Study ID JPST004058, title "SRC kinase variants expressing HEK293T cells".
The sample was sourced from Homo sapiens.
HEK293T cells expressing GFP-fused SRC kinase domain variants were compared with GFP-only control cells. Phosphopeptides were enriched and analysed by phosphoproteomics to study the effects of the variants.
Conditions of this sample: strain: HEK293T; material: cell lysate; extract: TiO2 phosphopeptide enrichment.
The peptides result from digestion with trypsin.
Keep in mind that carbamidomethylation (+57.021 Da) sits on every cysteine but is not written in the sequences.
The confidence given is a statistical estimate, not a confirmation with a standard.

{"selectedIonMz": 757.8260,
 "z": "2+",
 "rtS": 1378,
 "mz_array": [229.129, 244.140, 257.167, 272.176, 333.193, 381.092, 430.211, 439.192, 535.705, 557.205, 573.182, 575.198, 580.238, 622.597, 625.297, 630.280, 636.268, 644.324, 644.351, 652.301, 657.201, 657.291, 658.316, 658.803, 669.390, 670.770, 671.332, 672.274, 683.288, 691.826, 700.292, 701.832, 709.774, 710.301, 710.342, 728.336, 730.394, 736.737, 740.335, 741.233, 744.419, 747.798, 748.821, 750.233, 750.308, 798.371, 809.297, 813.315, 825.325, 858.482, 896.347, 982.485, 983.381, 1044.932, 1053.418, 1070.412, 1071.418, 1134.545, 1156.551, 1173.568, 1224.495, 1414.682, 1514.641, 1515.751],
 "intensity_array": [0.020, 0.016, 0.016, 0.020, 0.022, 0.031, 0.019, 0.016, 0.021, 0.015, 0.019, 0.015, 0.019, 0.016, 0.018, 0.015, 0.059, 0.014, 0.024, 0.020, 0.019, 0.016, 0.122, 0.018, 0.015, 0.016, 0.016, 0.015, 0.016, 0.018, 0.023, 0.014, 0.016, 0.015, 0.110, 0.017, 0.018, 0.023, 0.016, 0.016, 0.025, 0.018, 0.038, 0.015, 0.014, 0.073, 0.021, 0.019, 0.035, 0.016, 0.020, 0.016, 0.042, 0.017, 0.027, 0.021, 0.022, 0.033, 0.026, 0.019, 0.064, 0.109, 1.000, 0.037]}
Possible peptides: {"Y(ph)HFEDVGGVQGAR": "strong"}
Calculated mass: 1513.6351 Da
Matched intensity: 7%
From protein: Ran guanine nucleotide release factor (RANGRF, Q9HD47)
Taxon: Homo sapiens
Measured neutral mass: 1513.637 Da
Peak annotations:
- 748.821: prec-H2O²⁺
- 1134.545: y11
- 381.092: b2
- 644.351: y7
- 229.129: y2-NH3
- 657.201: b4
- 670.770: b12²⁺